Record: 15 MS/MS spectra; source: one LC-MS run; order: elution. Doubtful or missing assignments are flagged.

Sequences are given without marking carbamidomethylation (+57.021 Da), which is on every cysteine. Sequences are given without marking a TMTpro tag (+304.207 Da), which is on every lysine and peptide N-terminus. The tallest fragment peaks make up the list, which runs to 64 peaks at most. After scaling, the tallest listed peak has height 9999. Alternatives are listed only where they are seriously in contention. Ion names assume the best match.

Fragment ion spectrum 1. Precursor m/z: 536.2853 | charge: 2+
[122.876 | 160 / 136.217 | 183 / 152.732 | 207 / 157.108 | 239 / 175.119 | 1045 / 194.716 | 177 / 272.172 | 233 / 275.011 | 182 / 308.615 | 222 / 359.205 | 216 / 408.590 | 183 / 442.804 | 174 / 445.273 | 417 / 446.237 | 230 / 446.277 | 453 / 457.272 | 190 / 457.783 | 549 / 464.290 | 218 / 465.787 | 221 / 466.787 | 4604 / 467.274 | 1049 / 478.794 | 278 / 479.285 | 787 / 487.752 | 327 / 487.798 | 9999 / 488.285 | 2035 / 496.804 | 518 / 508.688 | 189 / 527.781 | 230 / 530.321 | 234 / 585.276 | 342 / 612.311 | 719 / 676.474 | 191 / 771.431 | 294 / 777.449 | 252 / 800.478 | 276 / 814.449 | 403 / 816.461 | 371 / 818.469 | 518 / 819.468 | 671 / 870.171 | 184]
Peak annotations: no assignments
Best hit: unassigned
Measured neutral mass: 1070.556 Da

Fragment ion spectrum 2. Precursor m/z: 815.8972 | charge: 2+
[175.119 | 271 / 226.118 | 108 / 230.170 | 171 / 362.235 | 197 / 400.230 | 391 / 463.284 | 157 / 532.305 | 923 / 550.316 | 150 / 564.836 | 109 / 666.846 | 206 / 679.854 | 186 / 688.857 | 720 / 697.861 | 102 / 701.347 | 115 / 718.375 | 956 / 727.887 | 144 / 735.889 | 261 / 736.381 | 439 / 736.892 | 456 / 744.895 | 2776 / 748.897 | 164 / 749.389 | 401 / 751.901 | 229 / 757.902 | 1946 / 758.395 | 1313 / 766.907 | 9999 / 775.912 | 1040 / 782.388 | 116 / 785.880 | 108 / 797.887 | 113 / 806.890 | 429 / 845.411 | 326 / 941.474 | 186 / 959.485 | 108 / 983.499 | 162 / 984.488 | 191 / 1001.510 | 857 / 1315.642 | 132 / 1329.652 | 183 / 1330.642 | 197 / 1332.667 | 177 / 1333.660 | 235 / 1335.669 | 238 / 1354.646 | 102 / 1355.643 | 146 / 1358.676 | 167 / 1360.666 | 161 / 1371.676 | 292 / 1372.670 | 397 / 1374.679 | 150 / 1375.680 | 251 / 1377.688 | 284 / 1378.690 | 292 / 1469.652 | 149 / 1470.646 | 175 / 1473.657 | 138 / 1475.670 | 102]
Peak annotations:
- 175.119: y(1)
- 400.230: y(3)
- 1001.510: y(9)
- 362.235: b(1)
- 463.284: b(2)
- 983.499: y(9)-H2O
- 984.488: y(9)-NH3
- 532.305: b(3)-H3PO4
- 679.854: b(11)-H3PO4²⁺
- 766.907: prec-H3PO4²⁺
- 806.890: prec-H2O²⁺
- 226.118: int. PQ
Best hit: GTS[Phospho]PSSSSRPQR - 80%
Measured neutral mass: 1629.780 Da

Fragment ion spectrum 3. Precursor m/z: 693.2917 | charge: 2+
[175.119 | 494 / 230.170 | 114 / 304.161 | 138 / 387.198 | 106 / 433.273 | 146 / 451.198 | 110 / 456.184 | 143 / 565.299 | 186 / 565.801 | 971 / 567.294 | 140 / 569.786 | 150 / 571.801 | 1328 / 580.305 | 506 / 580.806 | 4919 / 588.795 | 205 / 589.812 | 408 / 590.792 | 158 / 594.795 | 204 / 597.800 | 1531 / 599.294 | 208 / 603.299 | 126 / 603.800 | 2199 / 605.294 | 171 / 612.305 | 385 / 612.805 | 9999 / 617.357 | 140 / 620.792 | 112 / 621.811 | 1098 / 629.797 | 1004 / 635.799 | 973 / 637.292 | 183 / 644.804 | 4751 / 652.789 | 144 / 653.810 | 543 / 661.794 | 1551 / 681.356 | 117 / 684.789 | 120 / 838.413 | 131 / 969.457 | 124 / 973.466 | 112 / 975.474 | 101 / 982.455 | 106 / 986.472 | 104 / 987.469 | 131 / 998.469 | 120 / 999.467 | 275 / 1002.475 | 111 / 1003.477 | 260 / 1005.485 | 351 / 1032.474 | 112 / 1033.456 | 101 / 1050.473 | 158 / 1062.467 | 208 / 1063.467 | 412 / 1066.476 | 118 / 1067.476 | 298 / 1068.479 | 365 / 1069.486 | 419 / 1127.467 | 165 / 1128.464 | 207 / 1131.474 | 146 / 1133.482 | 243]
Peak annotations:
- 175.119: y(1)
- 304.161: y(2)
- 451.198: y(3)
- 433.273: b(2)
- 580.305: b(3)
- 681.356: b(4)
- 387.198: y(3)-CH4SO
- 617.357: b(4)-CH4SO
Best hit: GAM[Oxidation]TS[Phospho]SM[Oxidation]ER - 50%; or GAM[Oxidation]TSS[Phospho]M[Oxidation]ER - 40%
Same sequence; the site is what is uncertain.
Measured neutral mass: 1384.569 Da

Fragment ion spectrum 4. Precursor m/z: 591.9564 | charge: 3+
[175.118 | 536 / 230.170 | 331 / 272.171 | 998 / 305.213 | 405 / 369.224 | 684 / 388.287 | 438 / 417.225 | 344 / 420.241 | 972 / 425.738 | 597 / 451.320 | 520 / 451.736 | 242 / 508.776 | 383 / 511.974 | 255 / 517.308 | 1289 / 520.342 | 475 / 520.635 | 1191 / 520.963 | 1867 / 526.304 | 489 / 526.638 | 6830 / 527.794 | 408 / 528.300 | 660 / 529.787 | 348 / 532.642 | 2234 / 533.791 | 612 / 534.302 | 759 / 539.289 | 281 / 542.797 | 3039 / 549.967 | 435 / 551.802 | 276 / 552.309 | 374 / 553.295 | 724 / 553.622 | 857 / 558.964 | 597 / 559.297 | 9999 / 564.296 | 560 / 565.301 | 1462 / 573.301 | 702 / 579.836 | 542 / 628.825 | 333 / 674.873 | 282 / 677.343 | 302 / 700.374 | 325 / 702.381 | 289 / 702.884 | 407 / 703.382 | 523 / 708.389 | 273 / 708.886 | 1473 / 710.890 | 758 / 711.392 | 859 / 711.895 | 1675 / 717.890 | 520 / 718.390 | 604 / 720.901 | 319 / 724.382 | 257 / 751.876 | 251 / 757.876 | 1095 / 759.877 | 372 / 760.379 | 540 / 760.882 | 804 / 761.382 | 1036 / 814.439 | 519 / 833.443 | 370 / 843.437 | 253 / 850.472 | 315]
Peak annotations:
- 451.320: y(1)
- 420.241: b(1)
- 677.343: b(3)
- 833.443: b(4)
- 417.225: b(4)²⁺
- 520.342: y(2)-H3PO4
- 843.437: y(4)-H3PO4
- 628.825: y(7)-H3PO4²⁺
- 451.736: b(5)-H3PO4²⁺
- 529.787: b(6)-H3PO4²⁺
- 559.297: prec-H3PO4³⁺
- 305.213: cleaved tag
Best hit: DQERS[Phospho]RS[Phospho]K - 85%
Calculated monoisotopic mass: 1772.8469 Da
Measured neutral mass: 1772.847 Da

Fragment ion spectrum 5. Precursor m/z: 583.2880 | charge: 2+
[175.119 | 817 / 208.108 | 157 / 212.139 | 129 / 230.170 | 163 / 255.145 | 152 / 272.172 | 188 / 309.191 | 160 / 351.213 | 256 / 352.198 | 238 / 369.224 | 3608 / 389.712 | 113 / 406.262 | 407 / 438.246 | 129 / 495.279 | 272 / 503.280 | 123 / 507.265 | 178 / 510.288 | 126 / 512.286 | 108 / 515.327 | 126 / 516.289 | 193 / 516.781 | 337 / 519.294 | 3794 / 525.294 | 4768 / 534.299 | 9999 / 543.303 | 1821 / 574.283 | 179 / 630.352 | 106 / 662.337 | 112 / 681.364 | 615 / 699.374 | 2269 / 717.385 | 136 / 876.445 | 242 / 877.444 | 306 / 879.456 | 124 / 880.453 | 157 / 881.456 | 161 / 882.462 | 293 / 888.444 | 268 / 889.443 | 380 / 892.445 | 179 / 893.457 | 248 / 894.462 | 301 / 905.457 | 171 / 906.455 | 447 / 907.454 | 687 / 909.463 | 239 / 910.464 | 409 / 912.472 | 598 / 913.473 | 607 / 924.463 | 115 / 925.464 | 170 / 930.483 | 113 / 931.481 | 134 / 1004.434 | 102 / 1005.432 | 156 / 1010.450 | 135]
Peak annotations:
- 175.119: y(1)
- 272.172: y(2)
- 369.224: y(3)
- 406.262: b(1)
- 630.352: b(3)
- 255.145: y(2)-NH3
- 351.213: y(3)-H2O
- 352.198: y(3)-NH3
- 438.246: y(4)-H3PO4
- 662.337: y(6)-H3PO4
- 699.374: b(4)-H3PO4
- 515.327: a(2)
- 534.299: prec-H3PO4²⁺
- 574.283: prec-H2O²⁺
Best hit: THSS[Phospho]PPR - 95%
Calculated monoisotopic mass: 1164.5613 Da
Measured neutral mass: 1164.561 Da

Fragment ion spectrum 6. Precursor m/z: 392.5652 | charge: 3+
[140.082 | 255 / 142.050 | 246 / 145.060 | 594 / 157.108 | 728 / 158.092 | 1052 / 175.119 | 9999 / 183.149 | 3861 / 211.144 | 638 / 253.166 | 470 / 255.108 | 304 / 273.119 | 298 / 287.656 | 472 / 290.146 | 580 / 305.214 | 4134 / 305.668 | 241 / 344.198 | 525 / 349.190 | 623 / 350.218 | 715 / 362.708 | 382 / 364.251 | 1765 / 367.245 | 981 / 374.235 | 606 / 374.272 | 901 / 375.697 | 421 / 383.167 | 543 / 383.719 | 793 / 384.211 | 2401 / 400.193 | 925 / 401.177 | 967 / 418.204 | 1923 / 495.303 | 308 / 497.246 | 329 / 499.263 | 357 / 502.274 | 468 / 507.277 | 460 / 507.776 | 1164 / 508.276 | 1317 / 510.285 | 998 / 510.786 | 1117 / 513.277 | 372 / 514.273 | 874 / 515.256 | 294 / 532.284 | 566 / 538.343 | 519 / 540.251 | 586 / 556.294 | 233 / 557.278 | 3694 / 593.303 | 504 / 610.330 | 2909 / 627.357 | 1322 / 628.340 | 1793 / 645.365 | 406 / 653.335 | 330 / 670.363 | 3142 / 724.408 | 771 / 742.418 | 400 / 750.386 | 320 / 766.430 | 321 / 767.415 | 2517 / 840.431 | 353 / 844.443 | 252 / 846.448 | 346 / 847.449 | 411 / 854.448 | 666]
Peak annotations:
- 175.119: y(1)
- 290.146: y(2)
- 418.204: y(3)
- 287.656: y(4)²⁺
- 344.198: y(5)²⁺
- 157.108: y(1)-H2O
- 158.092: y(1)-NH3
- 273.119: y(2)-NH3
- 400.193: y(3)-H2O
- 401.177: y(3)-NH3
- 556.294: y(4)-H2O
- 557.278: y(4)-NH3
- 670.363: y(5)-NH3
- 766.430: y(6)-H2O
- 767.415: y(6)-NH3
- 383.719: y(6)-H2O²⁺
- 384.211: y(6)-NH3²⁺
- 364.251: a(1)
- 183.149: int. PI-CO
- 211.144: int. PI
- 367.245: int. PIR
- 495.303: int. PIRQ
- 513.277: int. IRQD
- 610.330: int. PIRQD
- 305.214: cleaved tag
Best hit: SPIRQDR - 98%
Calculated monoisotopic mass: 1174.6743 Da
Measured neutral mass: 1174.674 Da

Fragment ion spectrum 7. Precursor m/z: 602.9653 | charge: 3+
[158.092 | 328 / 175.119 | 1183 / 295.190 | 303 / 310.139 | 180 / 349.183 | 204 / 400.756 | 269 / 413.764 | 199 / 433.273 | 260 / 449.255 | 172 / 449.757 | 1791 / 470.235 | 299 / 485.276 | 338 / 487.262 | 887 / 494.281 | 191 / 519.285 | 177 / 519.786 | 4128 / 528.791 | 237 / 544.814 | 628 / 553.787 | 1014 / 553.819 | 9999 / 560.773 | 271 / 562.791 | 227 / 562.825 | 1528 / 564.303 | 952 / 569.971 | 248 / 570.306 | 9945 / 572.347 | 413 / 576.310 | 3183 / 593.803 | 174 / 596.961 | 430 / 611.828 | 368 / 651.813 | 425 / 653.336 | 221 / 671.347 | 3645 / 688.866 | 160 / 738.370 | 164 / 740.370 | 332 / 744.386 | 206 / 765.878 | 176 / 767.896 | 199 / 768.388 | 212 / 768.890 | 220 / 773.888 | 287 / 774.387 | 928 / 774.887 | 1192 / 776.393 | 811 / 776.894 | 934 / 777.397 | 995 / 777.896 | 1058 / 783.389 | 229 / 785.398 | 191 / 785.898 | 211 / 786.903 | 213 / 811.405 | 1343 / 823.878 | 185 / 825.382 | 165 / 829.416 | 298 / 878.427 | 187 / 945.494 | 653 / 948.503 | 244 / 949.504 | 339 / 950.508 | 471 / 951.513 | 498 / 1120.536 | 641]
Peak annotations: no assignments
Best hit: unassigned
Measured neutral mass: 1805.874 Da

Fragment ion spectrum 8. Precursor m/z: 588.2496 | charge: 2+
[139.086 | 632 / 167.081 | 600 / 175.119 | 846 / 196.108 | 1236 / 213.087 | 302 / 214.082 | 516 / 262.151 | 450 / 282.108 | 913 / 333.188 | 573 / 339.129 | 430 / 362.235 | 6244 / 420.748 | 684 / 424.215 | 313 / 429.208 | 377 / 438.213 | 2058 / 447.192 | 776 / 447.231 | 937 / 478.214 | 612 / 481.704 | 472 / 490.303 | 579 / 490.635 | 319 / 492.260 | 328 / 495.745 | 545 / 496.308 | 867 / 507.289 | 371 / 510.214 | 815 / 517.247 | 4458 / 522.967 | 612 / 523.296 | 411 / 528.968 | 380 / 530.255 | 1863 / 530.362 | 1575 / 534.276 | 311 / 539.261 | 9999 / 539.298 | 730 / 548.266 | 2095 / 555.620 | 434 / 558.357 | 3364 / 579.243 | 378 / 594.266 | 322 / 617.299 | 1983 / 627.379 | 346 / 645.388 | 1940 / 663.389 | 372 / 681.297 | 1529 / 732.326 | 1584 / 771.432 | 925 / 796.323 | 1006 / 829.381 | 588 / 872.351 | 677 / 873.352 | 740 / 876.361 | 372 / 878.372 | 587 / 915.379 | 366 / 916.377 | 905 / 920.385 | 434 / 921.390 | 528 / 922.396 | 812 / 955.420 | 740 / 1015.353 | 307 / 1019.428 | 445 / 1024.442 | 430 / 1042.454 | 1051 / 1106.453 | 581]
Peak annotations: no assignments
Best hit: no peptide assigned
Measured neutral mass: 1174.485 Da

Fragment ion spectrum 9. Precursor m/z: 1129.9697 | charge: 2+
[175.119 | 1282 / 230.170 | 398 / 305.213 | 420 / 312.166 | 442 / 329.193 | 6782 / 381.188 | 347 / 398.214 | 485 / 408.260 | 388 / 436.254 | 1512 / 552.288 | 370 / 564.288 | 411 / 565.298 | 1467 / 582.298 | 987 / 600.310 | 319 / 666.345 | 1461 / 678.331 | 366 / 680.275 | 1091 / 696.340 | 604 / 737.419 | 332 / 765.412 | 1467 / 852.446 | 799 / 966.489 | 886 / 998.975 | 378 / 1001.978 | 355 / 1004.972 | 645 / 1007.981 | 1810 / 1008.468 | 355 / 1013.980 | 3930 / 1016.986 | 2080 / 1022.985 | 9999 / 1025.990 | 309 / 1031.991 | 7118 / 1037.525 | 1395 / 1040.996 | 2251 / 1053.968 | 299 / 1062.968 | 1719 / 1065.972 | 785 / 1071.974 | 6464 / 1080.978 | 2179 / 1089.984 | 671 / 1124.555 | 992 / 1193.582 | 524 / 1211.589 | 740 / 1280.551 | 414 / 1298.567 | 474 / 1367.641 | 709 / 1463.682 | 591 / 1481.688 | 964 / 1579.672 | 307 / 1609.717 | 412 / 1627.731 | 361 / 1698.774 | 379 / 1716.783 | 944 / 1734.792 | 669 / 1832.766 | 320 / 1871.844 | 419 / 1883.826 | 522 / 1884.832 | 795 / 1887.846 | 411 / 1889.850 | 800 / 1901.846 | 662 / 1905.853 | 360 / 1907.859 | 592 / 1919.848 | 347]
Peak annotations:
- 175.119: y(1)
- 329.193: y(3)
- 680.275: y(6)
- 436.254: b(1)
- 565.298: b(2)
- 666.345: b(3)
- 765.412: b(4)
- 852.446: b(5)
- 966.489: b(6)
- 1037.525: b(7)
- 1124.555: b(8)
- 1211.589: b(9)
- 1579.672: b(12)
- 312.166: y(3)-NH3
- 398.214: y(4)-H3PO4
- 582.298: y(6)-H3PO4
- 696.340: y(7)-H3PO4
- 1193.582: b(9)-H2O
- 1367.641: b(11)-H3PO4
- 1481.688: b(12)-H3PO4
- 1832.766: b(15)-H3PO4
- 408.260: a(1)
- 737.419: a(4)
- 1080.978: prec-H3PO4²⁺
- 305.213: cleaved tag
Best hit: METVSNASSSS[Phospho]NPSS[Phospho]PGR - 75%; or METVSNASSS[Phospho]SNPSS[Phospho]PGR - 15%
Same sequence; the site is what is uncertain.
Measured neutral mass: 2257.925 Da

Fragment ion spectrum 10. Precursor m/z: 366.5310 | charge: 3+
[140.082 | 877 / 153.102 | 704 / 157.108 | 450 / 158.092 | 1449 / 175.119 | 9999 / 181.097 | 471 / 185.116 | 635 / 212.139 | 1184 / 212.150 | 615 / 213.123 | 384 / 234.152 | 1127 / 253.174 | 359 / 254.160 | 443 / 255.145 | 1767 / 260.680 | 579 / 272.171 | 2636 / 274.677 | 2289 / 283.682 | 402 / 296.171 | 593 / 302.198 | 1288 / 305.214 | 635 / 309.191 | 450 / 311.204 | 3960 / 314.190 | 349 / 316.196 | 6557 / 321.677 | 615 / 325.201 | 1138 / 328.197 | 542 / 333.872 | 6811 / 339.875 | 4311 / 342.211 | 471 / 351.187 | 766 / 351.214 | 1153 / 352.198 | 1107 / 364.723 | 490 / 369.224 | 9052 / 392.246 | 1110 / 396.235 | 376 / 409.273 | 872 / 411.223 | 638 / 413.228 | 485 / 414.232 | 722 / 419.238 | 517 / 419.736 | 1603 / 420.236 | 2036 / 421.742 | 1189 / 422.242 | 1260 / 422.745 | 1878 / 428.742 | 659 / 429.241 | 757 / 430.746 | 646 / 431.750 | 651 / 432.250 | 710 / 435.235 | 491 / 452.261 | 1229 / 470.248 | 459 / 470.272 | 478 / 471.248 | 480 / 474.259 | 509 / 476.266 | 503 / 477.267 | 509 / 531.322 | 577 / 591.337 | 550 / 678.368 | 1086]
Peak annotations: no assignments
Best hit: unassigned
Measured neutral mass: 1096.571 Da

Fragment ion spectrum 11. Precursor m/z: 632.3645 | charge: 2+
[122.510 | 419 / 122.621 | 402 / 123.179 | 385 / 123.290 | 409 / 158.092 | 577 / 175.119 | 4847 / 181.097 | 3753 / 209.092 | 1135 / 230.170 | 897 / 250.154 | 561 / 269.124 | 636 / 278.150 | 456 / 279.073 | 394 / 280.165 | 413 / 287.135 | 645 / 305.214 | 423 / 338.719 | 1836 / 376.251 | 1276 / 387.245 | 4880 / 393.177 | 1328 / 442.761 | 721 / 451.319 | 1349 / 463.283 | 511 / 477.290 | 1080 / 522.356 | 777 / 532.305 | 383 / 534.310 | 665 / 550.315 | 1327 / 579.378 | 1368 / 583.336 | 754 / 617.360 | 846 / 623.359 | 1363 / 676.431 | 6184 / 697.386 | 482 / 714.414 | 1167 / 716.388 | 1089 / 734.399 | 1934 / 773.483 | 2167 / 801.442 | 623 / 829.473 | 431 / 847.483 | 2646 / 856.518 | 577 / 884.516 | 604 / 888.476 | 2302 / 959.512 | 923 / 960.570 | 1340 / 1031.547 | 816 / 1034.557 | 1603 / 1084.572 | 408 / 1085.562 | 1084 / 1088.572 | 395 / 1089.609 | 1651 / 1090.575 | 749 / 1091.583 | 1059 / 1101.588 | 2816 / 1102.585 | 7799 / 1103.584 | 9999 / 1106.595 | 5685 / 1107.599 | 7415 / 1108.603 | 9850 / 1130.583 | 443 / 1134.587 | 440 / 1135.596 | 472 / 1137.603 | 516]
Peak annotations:
- 175.119: y(1)
- 617.360: y(5)
- 714.414: y(6)
- 801.442: y(7)
- 888.476: y(8)
- 376.251: b(1)
- 463.283: b(2)
- 550.315: b(3)
- 734.399: b(5)
- 847.483: b(6)
- 960.570: b(7)
- 1089.609: b(8)
- 158.092: y(1)-NH3
- 287.135: y(2)-NH3
- 697.386: y(6)-NH3
- 532.305: b(3)-H2O
- 716.388: b(5)-H2O
- 829.473: b(6)-H2O
- 623.359: prec-H2O²⁺
- 305.214: cleaved tag
Best hit: ASSPSLIER - 99%
Calculated monoisotopic mass: 1262.7155 Da
Measured neutral mass: 1262.714 Da

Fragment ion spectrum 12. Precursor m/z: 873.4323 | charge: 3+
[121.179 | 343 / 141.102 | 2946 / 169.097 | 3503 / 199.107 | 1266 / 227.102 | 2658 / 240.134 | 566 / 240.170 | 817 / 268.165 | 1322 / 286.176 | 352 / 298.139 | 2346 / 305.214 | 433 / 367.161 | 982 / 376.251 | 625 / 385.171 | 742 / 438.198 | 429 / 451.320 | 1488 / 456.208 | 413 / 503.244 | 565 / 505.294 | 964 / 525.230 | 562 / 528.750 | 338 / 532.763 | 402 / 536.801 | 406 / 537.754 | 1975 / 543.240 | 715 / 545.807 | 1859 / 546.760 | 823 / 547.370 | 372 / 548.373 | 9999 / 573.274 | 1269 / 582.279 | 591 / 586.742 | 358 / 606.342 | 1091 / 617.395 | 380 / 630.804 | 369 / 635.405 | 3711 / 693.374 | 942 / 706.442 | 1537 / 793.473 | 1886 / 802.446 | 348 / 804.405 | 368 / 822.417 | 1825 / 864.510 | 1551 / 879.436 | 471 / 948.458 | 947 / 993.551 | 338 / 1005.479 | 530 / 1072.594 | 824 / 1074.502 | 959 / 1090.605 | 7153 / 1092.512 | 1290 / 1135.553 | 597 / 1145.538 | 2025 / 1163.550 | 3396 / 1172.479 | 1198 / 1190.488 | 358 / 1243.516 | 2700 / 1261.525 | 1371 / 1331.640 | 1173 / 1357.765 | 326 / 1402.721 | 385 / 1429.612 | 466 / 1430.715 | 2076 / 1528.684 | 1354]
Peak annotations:
- 451.320: y(1)
- 548.373: y(2)
- 635.405: y(3)
- 706.442: y(4)
- 793.473: y(5)
- 864.510: y(6)
- 993.551: y(7)
- 1090.605: y(8)
- 545.807: y(8)²⁺
- 1357.765: y(11)
- 376.251: b(1)
- 505.294: b(2)
- 606.342: b(3)
- 693.374: b(4)
- 822.417: b(5)
- 879.436: b(6)
- 1190.488: b(9)
- 1261.525: b(10)
- 1429.612: b(12)
- 1528.684: b(13)
- 617.395: y(3)-H2O
- 1072.594: y(8)-H2O
- 536.801: y(8)-H2O²⁺
- 804.405: b(5)-H2O
- 948.458: b(7)-H3PO4
- 1005.479: b(8)-H3PO4
- 1092.512: b(9)-H3PO4
- 1172.479: b(9)-H2O
- 1163.550: b(10)-H3PO4
- 1243.516: b(10)-H2O
- 1331.640: b(12)-H3PO4
- 1430.715: b(13)-H3PO4
- 141.102: int. AP-CO
- 169.097: int. AP
- 199.107: int. PE-CO
- 227.102: int. PE
- 240.134: int. APA
- 268.165: int. PAV
- 298.139: int. PEA
- 385.171: int. PEAS
- 456.208: int. PEASA
- 543.240: int. PEASAS
- 305.214: cleaved tag
Best hit: AETSEGS[Phospho]GSAPAVPEASASPK - 99%
Calculated monoisotopic mass: 2617.2770 Da
Measured neutral mass: 2617.275 Da

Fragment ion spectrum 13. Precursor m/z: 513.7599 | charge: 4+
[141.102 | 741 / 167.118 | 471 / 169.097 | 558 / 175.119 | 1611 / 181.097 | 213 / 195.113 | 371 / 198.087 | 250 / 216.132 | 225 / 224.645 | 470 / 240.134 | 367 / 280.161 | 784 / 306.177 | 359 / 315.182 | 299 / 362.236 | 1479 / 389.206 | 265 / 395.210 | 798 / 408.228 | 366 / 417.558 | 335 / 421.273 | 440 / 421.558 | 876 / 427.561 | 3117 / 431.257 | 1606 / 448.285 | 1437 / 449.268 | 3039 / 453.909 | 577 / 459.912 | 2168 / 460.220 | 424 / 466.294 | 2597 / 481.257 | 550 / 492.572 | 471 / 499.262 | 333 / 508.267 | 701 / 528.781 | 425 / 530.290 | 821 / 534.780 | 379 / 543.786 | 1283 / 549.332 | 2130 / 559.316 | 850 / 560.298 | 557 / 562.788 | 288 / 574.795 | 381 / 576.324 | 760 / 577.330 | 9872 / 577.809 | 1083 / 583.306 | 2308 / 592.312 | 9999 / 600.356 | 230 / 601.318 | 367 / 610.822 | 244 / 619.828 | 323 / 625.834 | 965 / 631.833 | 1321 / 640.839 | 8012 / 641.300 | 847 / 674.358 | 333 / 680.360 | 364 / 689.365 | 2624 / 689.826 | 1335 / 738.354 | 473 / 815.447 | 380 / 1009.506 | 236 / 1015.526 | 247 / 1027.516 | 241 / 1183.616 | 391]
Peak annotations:
- 175.119: y(1)
- 641.300: y(11)²⁺
- 689.826: y(12)²⁺
- 460.220: y(12)³⁺
- 738.354: y(13)²⁺
- 492.572: y(13)³⁺
- 362.236: b(1)
- 449.268: b(2)
- 577.330: b(3)
- 600.356: y(5)-H3PO4
- 815.447: y(7)-H3PO4
- 408.228: y(7)-H3PO4²⁺
- 1015.526: y(9)-H3PO4
- 508.267: y(9)-H3PO4²⁺
- 543.786: y(10)-H3PO4²⁺
- 1183.616: y(11)-H3PO4
- 592.312: y(11)-H3PO4²⁺
- 640.839: y(12)-H3PO4²⁺
- 689.365: y(13)-H3PO4²⁺
- 431.257: b(2)-H2O
- 559.316: b(3)-H2O
- 560.298: b(3)-NH3
- 421.273: a(2)
- 549.332: a(3)
- 141.102: int. PA-CO
- 167.118: int. PP-CO
- 169.097: int. PA
- 195.113: int. PP
- 240.134: int. PAA
Best hit: GSQPPPAAESQSS[Phospho]LRR - 45%; or GSQPPPAAESQS[Phospho]SLRR - 40%; or GSQPPPAAES[Phospho]QSSLRR - 15%
Same sequence; the site is what is uncertain.
Measured neutral mass: 2051.010 Da

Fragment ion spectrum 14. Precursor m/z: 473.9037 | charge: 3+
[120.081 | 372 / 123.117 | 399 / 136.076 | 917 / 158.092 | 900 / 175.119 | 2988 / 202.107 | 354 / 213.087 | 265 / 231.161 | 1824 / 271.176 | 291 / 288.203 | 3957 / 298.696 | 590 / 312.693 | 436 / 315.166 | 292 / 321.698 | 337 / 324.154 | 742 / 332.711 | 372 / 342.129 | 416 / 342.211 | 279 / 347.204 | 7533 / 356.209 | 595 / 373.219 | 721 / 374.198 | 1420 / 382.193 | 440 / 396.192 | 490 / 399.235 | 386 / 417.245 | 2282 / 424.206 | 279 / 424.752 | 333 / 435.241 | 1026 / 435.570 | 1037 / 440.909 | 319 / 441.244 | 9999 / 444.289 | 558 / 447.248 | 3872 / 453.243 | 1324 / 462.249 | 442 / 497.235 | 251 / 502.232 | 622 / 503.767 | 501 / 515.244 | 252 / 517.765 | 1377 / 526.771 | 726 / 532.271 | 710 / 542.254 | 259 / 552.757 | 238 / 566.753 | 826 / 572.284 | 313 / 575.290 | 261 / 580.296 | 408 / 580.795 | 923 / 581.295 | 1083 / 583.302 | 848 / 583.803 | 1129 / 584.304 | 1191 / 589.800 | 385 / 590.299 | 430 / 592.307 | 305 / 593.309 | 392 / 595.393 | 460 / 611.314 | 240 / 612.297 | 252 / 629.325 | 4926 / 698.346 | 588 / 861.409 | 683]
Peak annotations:
- 175.119: y(1)
- 288.203: y(2)
- 417.245: y(3)
- 532.271: y(4)
- 629.325: y(5)
- 315.166: y(5)²⁺
- 231.161: b(1)²⁺
- 312.693: b(2)²⁺
- 396.192: b(3)²⁺
- 502.232: b(5)²⁺
- 566.753: b(6)²⁺
- 158.092: y(1)-NH3
- 271.176: y(2)-NH3
- 399.235: y(3)-H2O
- 515.244: y(4)-NH3
- 611.314: y(5)-H2O
- 612.297: y(5)-NH3
- 698.346: y(6)-H3PO4
- 861.409: y(7)-H3PO4
- 347.204: b(3)-H3PO4²⁺
- 453.243: b(5)-H3PO4²⁺
- 517.765: b(6)-H3PO4²⁺
- 441.244: prec-H3PO4³⁺
- 213.087: int. PD
- 342.129: int. PDE
- 136.076: Imm-Y
Best hit: RYS[Phospho]PDELR - 99%
Calculated monoisotopic mass: 1418.6880 Da
Measured neutral mass: 1418.689 Da

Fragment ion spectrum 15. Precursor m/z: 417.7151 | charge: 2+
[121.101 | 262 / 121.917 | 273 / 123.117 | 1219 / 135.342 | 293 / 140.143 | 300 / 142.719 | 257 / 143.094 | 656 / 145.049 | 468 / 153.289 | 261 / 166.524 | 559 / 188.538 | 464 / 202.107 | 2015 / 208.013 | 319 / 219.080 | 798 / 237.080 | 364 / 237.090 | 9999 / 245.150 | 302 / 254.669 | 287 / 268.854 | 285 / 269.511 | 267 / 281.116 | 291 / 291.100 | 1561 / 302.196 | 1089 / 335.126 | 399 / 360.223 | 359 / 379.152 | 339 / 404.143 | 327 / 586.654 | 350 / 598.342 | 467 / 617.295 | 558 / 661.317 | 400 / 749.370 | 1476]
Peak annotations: no assignments
Best hit: unassigned
Measured neutral mass: 833.416 Da

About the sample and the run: Organism: Homo sapiens. The study builds a human iPSC-derived sensory neuron model of paclitaxel-induced axon degeneration and screens kinase inhibitors for neuroprotection, identifying STE20 kinases (MAP4K4, MINK1, TNIK) as targets. This dataset holds the 24 high-pH reversed-phase fractions of one TMTpro 18plex phosphoproteome multiplex, in which the compared conditions are mixed within each run. Sample details: run type: fraction series; extract: Fe-NTA phosphopeptide enrichment; fraction: 9. The peptides result from digestion with trypsin. The instrument was Orbitrap Ascend, and the fragmentation method was HCD.